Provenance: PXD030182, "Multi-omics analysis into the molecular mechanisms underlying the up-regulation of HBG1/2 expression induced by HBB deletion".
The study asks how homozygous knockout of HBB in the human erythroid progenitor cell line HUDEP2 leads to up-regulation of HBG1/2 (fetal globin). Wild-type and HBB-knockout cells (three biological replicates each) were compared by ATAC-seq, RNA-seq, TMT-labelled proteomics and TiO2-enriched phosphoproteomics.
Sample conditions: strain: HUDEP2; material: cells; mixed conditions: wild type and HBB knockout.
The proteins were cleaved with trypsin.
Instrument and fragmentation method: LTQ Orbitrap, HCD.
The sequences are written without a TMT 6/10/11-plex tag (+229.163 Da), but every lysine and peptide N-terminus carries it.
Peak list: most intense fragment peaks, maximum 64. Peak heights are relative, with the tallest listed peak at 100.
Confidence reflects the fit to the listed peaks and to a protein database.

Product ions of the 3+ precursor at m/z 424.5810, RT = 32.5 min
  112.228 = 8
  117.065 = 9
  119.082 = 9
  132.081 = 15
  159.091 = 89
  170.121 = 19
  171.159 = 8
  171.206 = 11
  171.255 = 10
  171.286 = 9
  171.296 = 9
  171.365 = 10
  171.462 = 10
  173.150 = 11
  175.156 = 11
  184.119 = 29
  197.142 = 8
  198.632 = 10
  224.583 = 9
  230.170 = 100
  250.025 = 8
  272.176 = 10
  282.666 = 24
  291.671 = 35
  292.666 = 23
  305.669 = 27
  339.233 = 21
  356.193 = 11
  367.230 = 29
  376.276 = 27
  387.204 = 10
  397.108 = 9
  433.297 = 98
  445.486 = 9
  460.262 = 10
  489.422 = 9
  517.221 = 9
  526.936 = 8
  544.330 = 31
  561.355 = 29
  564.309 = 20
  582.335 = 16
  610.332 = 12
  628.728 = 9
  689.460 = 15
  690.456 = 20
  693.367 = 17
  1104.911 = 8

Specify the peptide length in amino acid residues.
It contains 7 residues.

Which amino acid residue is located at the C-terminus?
Residue: lysine (K).

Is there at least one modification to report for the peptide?
None.

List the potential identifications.
HGWTQGK - secure

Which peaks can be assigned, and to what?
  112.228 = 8 ?
  117.065 = 9 ?
  119.082 = 9 ?
  132.081 = 15 ?
  159.091 = 89 imm(W)
  170.121 = 19 ?
  171.159 = 8 ?
  171.206 = 11 ?
  171.255 = 10 ?
  171.286 = 9 ?
  171.296 = 9 ?
  171.365 = 10 ?
  171.462 = 10 ?
  173.150 = 11 ?
  175.156 = 11 ?
  184.119 = 29 b(1)++
  197.142 = 8 ?
  198.632 = 10 ?
  224.583 = 9 ?
  230.170 = 100 intact tag
  250.025 = 8 ?
  272.176 = 10 ?
  282.666 = 24 ?
  291.671 = 35 ?
  292.666 = 23 ?
  305.669 = 27 b(3)++
  339.233 = 21 a(1)
  356.193 = 11 b(4)++
  367.230 = 29 b(1)
  376.276 = 27 y(1)
  387.204 = 10 ?
  397.108 = 9 ?
  433.297 = 98 y(2)
  445.486 = 9 ?
  460.262 = 10 ?
  489.422 = 9 ?
  517.221 = 9 ?
  526.936 = 8 ?
  544.330 = 31 y(3)-NH3
  561.355 = 29 y(3)
  564.309 = 20 ?
  582.335 = 16 a(3)
  610.332 = 12 b(3)
  628.728 = 9 ?
  689.460 = 15 ?
  690.456 = 20 ?
  693.367 = 17 b(4)-H2O
  1104.911 = 8 ?